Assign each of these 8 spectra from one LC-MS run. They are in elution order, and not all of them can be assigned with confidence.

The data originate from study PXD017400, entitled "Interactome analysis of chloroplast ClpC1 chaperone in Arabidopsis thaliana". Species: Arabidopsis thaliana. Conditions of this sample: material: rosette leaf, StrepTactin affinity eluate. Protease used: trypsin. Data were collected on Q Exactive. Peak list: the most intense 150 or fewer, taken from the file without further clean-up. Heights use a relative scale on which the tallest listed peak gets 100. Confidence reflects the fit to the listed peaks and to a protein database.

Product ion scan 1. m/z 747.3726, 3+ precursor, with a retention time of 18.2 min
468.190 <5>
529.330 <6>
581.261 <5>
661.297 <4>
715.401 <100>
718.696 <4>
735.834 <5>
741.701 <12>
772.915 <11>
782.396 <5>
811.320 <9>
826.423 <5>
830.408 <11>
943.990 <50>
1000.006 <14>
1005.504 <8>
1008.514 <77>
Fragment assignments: 715.40 = y13²⁺, 1008.51 = y18²⁺, 943.99 = y17²⁺, 1000.01 = y18-NH3²⁺, 741.70 = p-NH3³⁺, 772.92 = y14²⁺, 811.32 = b7, 581.26 = b5, 468.19 = b4, 661.30 = b12²⁺
Peptide matches:
#1 SHENIDDPARADVYKPSLGR, 90%
Modifications: none
Formula: C95H150N30O33
Calculated monoisotopic mass: 2239.0982 Da
Bonds covered: 7 of 19
Precursor neutral mass: 2239.096 Da
Order not fixed by the main ion series: S1-H2, P8-D12, V13-R20

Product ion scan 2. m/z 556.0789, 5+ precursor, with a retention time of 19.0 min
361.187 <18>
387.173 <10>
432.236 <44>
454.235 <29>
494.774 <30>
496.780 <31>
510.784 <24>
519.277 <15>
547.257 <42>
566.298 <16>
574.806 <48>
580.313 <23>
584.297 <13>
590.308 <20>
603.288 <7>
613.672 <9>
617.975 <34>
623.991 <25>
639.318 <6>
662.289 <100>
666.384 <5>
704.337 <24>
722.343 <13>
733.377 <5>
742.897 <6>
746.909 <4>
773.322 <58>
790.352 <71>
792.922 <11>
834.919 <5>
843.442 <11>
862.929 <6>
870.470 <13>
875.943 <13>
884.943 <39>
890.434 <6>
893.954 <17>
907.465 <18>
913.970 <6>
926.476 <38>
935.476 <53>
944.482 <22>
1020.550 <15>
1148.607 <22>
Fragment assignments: 662.29 = y5, 790.35 = y6, 773.32 = y6-NH3, 935.48 = y16²⁺, 574.81 = b10²⁺, 432.24 = y3, 547.26 = y4, 884.94 = b16-H2O²⁺, 454.24 = b8²⁺, 510.78 = b9²⁺, 944.48 = b17²⁺, 1148.61 = b10, 907.47 = b8, 893.95 = b16²⁺, 566.30 = b10-NH3²⁺, 1020.55 = b9, 792.92 = b14²⁺, 843.44 = b15²⁺, 890.43 = b8-NH3, 834.92 = b15-NH3²⁺, 733.38 = b13-H2O²⁺
Peptide matches:
#1 IGLKHEDNIQPTHTTTTVQDDAWR, 90%
Modifications: none
Formula: C119H186N36O41
Calculated monoisotopic mass: 2775.3576 Da
Bonds covered: 11 of 23
Precursor neutral mass: 2775.358 Da
Order not fixed by the main ion series: I1-N8, P11-T14, A22-R24

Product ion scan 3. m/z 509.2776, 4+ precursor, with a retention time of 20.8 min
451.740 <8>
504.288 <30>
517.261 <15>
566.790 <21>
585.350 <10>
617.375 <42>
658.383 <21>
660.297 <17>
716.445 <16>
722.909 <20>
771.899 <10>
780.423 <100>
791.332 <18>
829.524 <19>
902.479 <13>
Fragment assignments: 780.42 = y13²⁺, 617.38 = y5, 504.29 = y4, 658.38 = y11²⁺, 722.91 = y12²⁺, 829.52 = y7, 716.45 = y6, 585.35 = y10-NH3²⁺
Peptide matches:
#1 FVEVDEEQTKLVLSNRK, 90%
Modifications: none
Formula: C89H148N24O30
Calculated monoisotopic mass: 2033.0793 Da
Bonds covered: 7 of 16
Precursor neutral mass: 2033.081 Da
Order not fixed by the main ion series: F1-V4, E7-K10, S14-K17

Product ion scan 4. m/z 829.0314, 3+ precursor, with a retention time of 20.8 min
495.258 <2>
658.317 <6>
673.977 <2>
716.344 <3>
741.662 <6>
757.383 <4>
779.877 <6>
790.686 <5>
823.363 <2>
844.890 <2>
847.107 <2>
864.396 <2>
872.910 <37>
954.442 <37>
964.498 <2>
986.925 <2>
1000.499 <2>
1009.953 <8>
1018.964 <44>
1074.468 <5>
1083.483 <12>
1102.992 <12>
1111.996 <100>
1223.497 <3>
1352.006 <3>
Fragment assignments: 1112.00 = y20²⁺, 1018.96 = y18²⁺, 954.44 = y17²⁺, 872.91 = y16²⁺, 1102.99 = y20-H2O²⁺, 1083.48 = y19²⁺, 1009.95 = y18-H2O²⁺, 741.66 = y20³⁺, 658.32 = y6, 779.88 = y14²⁺, 790.69 = y21³⁺, 1074.47 = y19-H2O²⁺, 757.38 = y7, 1000.50 = y9, 495.26 = y5, 823.36 = p-NH3³⁺, 986.93 = b17-H2O²⁺, 864.40 = y16-NH3²⁺
Peptide matches:
#1 DFGEEYGEERGSEKDVYGYGAK, 90%
Modifications: none
Formula: C108H153N27O41
Calculated monoisotopic mass: 2484.0717 Da
Bonds covered: 11 of 21
Precursor neutral mass: 2484.072 Da
Order not fixed by the main ion series: G7-E8, E9-E13, K14-D15, G18-K22

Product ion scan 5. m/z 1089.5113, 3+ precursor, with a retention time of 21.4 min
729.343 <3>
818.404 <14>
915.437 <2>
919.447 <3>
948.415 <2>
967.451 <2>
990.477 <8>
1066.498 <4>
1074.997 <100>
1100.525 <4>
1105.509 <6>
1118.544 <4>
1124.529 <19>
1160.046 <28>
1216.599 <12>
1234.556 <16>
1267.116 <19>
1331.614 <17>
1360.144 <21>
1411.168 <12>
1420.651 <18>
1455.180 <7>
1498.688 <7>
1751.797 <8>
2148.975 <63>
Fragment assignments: 1075.00 = y21²⁺, 2148.98 = y21, 1160.05 = y23²⁺, 1360.14 = y27²⁺, 1124.53 = y22²⁺, 1267.12 = y25²⁺, 1420.65 = y14, 1234.56 = y12, 818.40 = y8, 1216.60 = y24²⁺, 990.48 = y10, 1498.69 = b17-H2O, 1105.51 = y11, 1118.54 = b13, 1100.53 = b13-H2O, 919.45 = y9, 948.42 = b11, 967.45 = b21²⁺
Peptide matches:
#1 GSGASSTGETLAVPTEASDKSVEDATPSAEATSR, 90%
Modifications: none
Formula: C131H216N38O59
Calculated monoisotopic mass: 3265.5070 Da
Bonds covered: 13 of 33
Precursor neutral mass: 3265.512 Da
Order not fixed by the main ion series: G1-T7, G8-E9, P14-K20, P27-R34

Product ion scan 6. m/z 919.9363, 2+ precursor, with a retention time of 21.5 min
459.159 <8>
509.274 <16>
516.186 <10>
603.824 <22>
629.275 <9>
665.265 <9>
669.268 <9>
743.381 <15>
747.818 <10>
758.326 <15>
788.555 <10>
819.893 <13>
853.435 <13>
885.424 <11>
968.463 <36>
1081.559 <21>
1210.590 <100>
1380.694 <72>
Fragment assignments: 1210.59 = y10, 1380.69 = y12, 968.46 = y8, 1081.56 = y9, 509.27 = y4, 758.33 = b7, 853.44 = y7, 819.89 = y14²⁺, 516.19 = b5, 629.28 = b6
Peptide matches:
#1 AEEEGIEIDESKFTNK, 99%
Modifications: none
Formula: C78H123N19O32
Calculated monoisotopic mass: 1837.8582 Da
Bonds covered: 8 of 15
Precursor neutral mass: 1837.858 Da
Order not fixed by the main ion series: A1-E2, E10-K12, F13-K16

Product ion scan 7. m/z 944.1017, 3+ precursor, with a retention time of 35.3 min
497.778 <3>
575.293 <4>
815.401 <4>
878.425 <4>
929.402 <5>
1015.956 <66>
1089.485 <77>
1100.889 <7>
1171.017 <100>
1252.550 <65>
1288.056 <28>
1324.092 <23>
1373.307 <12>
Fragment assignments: 1171.02 = y19²⁺, 1089.49 = y18²⁺, 1015.96 = y17²⁺, 1252.55 = y20²⁺, 1288.06 = y21²⁺
Peptide matches:
#1 ALAAYYFGSEEAMIRLDMSEFMER, 90%
Modifications: none
Formula: C125H188N30O39S3
Calculated monoisotopic mass: 2829.2812 Da
Bonds covered: 5 of 23
Precursor neutral mass: 2829.283 Da
Order not fixed by the main ion series: A1-A3, G8-R24

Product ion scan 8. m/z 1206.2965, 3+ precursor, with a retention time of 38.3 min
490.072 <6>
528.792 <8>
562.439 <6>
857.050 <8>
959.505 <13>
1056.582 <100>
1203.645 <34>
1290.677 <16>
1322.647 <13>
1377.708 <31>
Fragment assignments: 1056.58 = y10, 1203.65 = y11, 1377.71 = y13, 1290.68 = y12, 528.79 = y10²⁺
Peptide matches:
#1 ALQLPDYPDQKDVDSVLQTLSSFPPIVFAGEAR, 60%
Precursor neutral mass: 3615.868 Da